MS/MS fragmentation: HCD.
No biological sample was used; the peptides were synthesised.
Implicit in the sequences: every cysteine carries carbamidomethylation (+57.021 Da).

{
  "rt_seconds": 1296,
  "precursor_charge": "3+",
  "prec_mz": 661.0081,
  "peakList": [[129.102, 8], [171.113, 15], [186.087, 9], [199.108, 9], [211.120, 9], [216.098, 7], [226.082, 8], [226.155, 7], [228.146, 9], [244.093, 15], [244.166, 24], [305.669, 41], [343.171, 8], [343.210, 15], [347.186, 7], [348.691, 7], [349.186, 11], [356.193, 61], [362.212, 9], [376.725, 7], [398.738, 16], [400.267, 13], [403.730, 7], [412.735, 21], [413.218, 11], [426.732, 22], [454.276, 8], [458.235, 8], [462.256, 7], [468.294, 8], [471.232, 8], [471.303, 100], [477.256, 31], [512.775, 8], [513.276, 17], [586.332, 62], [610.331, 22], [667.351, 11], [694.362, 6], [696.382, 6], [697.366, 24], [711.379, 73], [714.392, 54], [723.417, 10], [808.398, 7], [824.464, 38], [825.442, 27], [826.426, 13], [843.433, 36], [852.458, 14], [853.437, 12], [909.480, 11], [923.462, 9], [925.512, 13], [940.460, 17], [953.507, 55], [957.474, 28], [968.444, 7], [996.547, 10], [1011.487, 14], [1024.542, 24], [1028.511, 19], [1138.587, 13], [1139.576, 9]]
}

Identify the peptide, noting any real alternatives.
TPLRQDLEANEQDARPK
Probability: 0.99

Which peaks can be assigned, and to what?
y2 244.166
y3 400.267
y4 471.303
y5 586.332
y6 714.392
y7 843.433
y8 957.474
y9 1028.511
b2 199.108
b4 468.294
b6 711.379
b6²⁺ 356.193
b7 824.464
b7²⁺ 412.735
b8 953.507
b8²⁺ 477.256
b9 1024.542
b9²⁺ 512.775
b10 1138.587
y1-H2O 129.102
y2-H2O 226.155
y4-NH3 454.276
y6-H2O 696.382
y6-NH3 697.366
y6-H2O²⁺ 348.691
y6-NH3²⁺ 349.186
y7-H2O²⁺ 413.218
y9-NH3 1011.487
b6-H2O²⁺ 347.186
b7-H2O²⁺ 403.730
a2 171.113
a8 925.512
a9 996.547
internal AN 186.087
internal QD-CO 216.098
internal AR 228.146
internal QD 244.093
internal DAR 343.171
internal QDAR 471.232
internal LRQD 513.276
internal PLRQD 610.331
internal PLRQDL 723.417

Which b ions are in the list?
b2, b4, b6, b7, b8, b9 and b10.

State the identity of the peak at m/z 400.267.
m/z 400.267 represents y3, namely the last 3 residues (RPK), charge 1+.